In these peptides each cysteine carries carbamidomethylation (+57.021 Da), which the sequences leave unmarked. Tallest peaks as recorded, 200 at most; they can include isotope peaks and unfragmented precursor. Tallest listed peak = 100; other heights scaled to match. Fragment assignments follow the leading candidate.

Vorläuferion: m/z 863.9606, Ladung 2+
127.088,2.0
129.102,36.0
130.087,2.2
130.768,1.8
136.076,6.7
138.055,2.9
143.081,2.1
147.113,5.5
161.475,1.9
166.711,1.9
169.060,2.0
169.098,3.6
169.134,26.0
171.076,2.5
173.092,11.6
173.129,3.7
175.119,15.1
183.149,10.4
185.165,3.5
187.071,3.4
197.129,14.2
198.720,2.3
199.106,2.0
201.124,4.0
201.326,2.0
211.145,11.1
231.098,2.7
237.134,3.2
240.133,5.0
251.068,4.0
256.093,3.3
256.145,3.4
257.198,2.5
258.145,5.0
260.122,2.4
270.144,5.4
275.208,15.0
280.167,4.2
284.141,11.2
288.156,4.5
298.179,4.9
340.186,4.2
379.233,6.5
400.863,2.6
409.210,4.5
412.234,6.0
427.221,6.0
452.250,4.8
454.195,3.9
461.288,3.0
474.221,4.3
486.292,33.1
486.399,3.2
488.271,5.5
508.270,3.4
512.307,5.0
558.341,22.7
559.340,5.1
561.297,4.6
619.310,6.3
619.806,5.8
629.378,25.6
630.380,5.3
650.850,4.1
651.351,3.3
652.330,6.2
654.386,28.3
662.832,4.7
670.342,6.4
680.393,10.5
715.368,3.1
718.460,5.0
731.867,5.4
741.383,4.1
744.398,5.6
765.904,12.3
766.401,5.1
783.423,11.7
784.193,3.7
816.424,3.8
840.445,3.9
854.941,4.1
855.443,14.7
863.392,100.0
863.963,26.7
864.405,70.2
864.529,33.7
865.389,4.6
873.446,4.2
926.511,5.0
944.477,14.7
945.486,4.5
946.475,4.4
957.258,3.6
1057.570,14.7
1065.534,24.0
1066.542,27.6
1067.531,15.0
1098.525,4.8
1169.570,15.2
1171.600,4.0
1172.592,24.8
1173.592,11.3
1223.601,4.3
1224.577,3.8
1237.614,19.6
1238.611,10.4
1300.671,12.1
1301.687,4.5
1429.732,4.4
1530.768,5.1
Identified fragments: 147.113 [y1 +K], 275.208 [y2 +K], 461.288 [y3 +W], 558.341 [y4 +P], 629.378 [y5 +A], 744.398 [y6 +D], 873.446 [y7 +E], 944.477 [y8 +A], 1057.570 [y9 +L], 1172.592 [y10 +D], 650.850 [y11++ +K], 1429.732 [y12 +E], 715.368 [y12++], 1530.768 [y13 +T], 765.904 [y13++], 197.129 [b2 +PV], 298.179 [b3 +T], 427.221 [b4 +E], 670.342 [b6 +KD], 783.423 [b7 +L], 1098.525 [b10 +AED], 1169.570 [b11 +A], 129.102 [y1-H2O], 130.087 [y1-NH3], 257.198 [y2-H2O], 280.167 [b3-H2O], 409.210 [b4-H2O], 652.330 [b6-H2O], 169.134 [a2], 854.941 [p-H2O++], 855.443 [p-NH3++], 412.234 [int PWK], 474.221 [int TEKD], 559.340 [y4 isotope], 630.380 [y5 isotope], 651.351 [y11++ isotope], 766.401 [y13++ isotope], 945.486 [y8 isotope], 1173.592 [y10 isotope]
Putative IDs:
1. PVTEKDLAEDAPWKK (confident, 99%)
Formula: C78H123N19O25; Calculated monoisotopic mass: 1725.8938 Da; Error: +7.5 ppm; Intensity explained: 35%; Backbone bonds with an ion: 13 of 14; Source protein: Filamin-B (FLNB, O75369); Residues: 2-16; Species: Homo sapiens; Order taken from the database: P1-V2

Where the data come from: The sample was taken from Homo sapiens. Peptides were generated by digestion with trypsin. MS2 fragmentation method: HCD.